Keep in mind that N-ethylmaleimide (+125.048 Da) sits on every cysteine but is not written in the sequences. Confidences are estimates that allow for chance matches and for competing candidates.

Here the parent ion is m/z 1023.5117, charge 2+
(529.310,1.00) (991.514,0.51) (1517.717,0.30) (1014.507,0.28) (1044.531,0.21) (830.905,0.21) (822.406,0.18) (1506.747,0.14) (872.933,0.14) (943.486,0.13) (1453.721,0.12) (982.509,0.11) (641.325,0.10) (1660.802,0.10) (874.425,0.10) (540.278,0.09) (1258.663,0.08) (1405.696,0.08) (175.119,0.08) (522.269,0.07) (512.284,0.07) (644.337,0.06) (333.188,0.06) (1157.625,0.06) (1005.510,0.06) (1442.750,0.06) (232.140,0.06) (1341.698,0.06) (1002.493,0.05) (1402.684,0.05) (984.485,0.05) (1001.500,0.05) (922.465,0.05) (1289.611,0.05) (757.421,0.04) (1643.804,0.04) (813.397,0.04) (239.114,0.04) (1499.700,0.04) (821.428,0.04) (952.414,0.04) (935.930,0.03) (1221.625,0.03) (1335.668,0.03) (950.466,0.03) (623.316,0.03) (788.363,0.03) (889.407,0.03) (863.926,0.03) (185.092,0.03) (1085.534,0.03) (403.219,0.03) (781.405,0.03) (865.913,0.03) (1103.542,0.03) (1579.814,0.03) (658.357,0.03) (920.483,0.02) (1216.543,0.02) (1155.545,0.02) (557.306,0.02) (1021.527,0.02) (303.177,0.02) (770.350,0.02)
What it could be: {"TTVTHTM[Oxidation]TLTGEIDPVTGR": "near certain"}
Modifications: oxidation on M7
Theoretical neutral mass: 2045.0099 Da
Precursor error: -0.5 ppm
Bond coverage: 15 of 18
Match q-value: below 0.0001
Source protein: Protein 4.1 homolog (cora, Q9V8R9)
Species: Drosophila melanogaster
Precursor neutral mass: 2045.009 Da
Order taken from the database: G11-E12, P15-V16
Peak assignments: y1 at 175.119, b2-18 at 185.092, y2 at 232.140, internal TH at 239.114, y3 at 333.188, b4 at 403.219, y5-17 at 512.284, b5-18 at 522.269, y5 at 529.310, b5 at 540.278, b6-18 at 623.316, b6 at 641.325, y6 at 644.337, y7 at 757.421, b7-18 at 770.350, b7 at 788.363, y15-18^2+ at 813.397, y15^2+ at 822.406, y16-18^2+ at 863.926, y16^2+ at 872.933, b8 at 889.407, y17^2+ at 922.465, y9 at 943.486, b9-18 at 984.485, precursor-64^2+ at 991.514, b9 at 1002.493, precursor-18^2+ at 1014.507, y10 at 1044.531, b10-18 at 1085.534, b10 at 1103.542, y11 at 1157.625, y12 at 1258.663, b12 at 1289.611, y13-64 at 1341.698, b13 at 1402.684, y13 at 1405.696, y14-64 at 1442.750, b14-64 at 1453.721, b14-18 at 1499.700, y14 at 1506.747, b14 at 1517.717, y15-64 at 1579.814, y15 at 1643.804

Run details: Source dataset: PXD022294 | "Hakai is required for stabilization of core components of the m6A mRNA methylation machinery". The material is from Drosophila melanogaster. Experimental condition: strain: S2R+; material: cells; genotype: control knockdown (lacZ dsRNA). Protease used: trypsin. Mass spectrometer: Q Exactive Plus. Fragmentation method: HCD.